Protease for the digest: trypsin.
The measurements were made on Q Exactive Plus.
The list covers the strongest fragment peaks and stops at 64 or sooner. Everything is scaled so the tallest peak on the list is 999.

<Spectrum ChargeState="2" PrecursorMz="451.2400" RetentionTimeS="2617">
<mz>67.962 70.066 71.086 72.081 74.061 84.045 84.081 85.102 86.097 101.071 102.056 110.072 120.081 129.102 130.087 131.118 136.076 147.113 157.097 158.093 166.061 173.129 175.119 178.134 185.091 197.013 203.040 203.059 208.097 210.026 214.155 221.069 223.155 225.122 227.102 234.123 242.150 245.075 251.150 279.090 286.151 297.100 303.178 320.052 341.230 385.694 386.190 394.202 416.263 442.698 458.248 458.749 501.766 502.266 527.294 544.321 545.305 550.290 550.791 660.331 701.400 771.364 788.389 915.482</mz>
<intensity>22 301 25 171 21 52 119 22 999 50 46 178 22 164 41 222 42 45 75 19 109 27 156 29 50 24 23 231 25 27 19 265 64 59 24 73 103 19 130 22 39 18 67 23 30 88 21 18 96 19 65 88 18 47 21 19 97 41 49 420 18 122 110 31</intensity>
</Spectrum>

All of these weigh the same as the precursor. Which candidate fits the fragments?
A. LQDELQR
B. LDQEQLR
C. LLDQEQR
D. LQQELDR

The answer is LQDELQR, option A. b and y ions matched to peaks: 7 for A, 4 for B, 3 for C and 4 for D.

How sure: 99%
Peak annotations: imm(E-H2O) = 84.045; imm(L/I) = 86.097; imm(Q) = 101.071; imm(E) = 102.056; y(1)-NH3 = 158.093; y(1) = 175.119; a(2) = 214.155; b(2)-NH3 = 225.122; b(2) = 242.150; int. DE = 245.075; y(2)-NH3 = 286.151; y(2) = 303.178; y(6)-H2O++ = 385.694; y(6)-NH3++ = 386.190; y(3) = 416.263; y(4)-H2O = 527.294; y(4) = 545.305; y(5) = 660.331; y(6)-NH3 = 771.364; y(6) = 788.389